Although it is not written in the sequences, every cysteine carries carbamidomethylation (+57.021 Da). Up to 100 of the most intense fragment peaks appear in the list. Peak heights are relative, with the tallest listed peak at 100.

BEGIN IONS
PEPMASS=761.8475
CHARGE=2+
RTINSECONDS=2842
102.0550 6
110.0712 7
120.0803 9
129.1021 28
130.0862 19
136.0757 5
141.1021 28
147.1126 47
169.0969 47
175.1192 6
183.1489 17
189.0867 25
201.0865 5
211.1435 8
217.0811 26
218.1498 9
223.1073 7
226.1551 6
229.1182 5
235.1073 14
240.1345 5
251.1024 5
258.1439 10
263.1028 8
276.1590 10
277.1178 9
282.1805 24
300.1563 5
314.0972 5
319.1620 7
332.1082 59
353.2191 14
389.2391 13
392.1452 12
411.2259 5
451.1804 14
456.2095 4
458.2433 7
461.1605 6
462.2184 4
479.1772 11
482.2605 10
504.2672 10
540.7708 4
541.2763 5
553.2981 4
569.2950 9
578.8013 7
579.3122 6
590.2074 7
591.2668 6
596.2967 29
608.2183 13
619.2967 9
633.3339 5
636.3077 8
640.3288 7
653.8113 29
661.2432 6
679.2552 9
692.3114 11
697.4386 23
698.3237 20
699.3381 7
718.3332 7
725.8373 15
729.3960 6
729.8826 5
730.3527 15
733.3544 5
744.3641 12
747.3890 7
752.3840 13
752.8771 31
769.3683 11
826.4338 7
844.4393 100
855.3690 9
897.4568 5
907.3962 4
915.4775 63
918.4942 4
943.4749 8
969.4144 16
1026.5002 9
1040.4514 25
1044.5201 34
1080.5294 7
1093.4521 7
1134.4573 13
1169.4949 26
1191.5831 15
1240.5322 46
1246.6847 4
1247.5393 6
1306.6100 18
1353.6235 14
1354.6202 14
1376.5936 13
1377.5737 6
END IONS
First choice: SEDFEAPKDDLEK
Estimated confidence: almost certain
Modified residues: none
Formula: C65H99N15O27
Monoisotopic mass: 1521.6835 Da
Bonds covered: 12 of 12
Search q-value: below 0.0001
Neutral mass: 1521.680 Da
Ions assigned: 844.4393: y7, 915.4775: y8, 332.1082: b3, 147.1126: y1, 1044.5201: y9, 653.8113: y11^2+, 596.2967: y10^2+, 129.1021: y1-18, 217.0811: b2, 189.0867: a2, 130.0862: y1-17, 1306.6100: y11, 1191.5831: y10, 235.1073: int DF-28, 451.1804: a4, 1134.4573: b10, 389.2391: y3, 608.2183: b5, 1376.5936: b12, 392.1452: int EDF, 479.1772: b4, 504.2672: y4, 276.1590: y2, 258.1439: y2-18, 569.2950: int PKDDL, 120.0803: imm(F), 1026.5002: y9-18, 619.2967: y5, 277.1178: int FE, 679.2552: b6, 263.1028: int DF, 590.2074: b5-18, 718.3332: y12^2+, 747.3890: y6, 458.2433: y8^2+, 826.4338: y7-18, 102.0550: imm(E), 226.1551: int PK, 661.2432: b6-18, 1247.5393: b11, 201.0865: int EA, 314.0972: b3-18, 229.1182: int DL, 456.2095: int PKDD
Probably mixed in: APIAEANYTEDEAK, charge 2, m/z 761.36; its peaks: 169.0969: b2, 218.1498: y2, 282.1805: b3, 353.2191: b4, 462.2184: y4, 482.2605: b5, 553.2981: b6, 692.3114: y6, 855.3690: y7, 969.4144: y8, 1040.4514: y9, 1169.4949: y10, 1240.5322: y11, 1353.6235: y12

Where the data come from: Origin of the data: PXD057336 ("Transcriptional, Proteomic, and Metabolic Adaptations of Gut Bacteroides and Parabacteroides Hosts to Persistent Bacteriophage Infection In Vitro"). The digestion used trypsin. MS2 spectra: HCD, acquired on Orbitrap Exploris 480.